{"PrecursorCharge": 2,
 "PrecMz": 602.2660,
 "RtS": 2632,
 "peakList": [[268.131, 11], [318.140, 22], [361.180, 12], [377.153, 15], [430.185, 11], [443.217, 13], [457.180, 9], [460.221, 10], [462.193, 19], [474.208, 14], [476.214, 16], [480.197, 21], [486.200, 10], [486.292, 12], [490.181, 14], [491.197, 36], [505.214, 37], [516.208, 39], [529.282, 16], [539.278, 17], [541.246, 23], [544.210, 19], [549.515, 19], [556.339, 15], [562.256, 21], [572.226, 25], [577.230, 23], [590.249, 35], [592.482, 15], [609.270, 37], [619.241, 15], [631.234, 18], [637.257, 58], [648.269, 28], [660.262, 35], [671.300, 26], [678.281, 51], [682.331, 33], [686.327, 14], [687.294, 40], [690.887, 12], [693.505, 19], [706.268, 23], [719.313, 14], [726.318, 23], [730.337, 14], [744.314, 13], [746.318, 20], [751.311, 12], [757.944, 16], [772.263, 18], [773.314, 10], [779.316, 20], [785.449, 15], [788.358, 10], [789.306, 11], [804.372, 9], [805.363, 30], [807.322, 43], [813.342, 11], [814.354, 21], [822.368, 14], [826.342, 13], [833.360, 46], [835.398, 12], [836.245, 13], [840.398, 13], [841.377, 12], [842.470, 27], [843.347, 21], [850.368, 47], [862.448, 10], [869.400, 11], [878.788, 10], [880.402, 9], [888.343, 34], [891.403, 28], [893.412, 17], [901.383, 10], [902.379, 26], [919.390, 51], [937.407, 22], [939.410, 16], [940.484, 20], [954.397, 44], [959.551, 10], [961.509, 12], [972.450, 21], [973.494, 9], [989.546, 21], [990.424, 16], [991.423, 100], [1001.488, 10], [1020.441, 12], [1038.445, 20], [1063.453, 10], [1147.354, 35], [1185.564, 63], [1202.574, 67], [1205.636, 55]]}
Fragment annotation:
671.300	y6
843.347	y8 +GD
990.424	y9 +F
361.180	b3 +NVF
590.249	b6 +GDG
687.294	b7 +P
850.368	b8 +Y
937.407	b9 +S
1038.445	b10 +T
516.208	b5-NH3
572.226	b6-H2O
833.360	b8-NH3
919.390	b9-H2O
1020.441	b10-H2O
562.256	a6
822.368	a8
Call: NVFGDGPYSTF (99%)
Theoretical neutral mass: 1202.5244 Da
Error: -5.8 ppm
Explained intensity: 20%
Backbone bonds with an ion: 8 of 10
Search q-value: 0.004
Protein: Outer dense fiber protein 2 (ODF2, Q5BJF6)
Position in protein: 806-816
Measured neutral mass: 1202.517 Da

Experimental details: The sample originates from Homo sapiens. Recorded for this sample: material: pleural effusion cells; clinical group: epithelioid malignant pleural mesothelioma; extract: HLA class I peptides (W6/32 immunoprecipitation). No protease step here; the peptides were measured undigested. Measurements were performed with Bruker Daltonics timsTOF series as the instrument.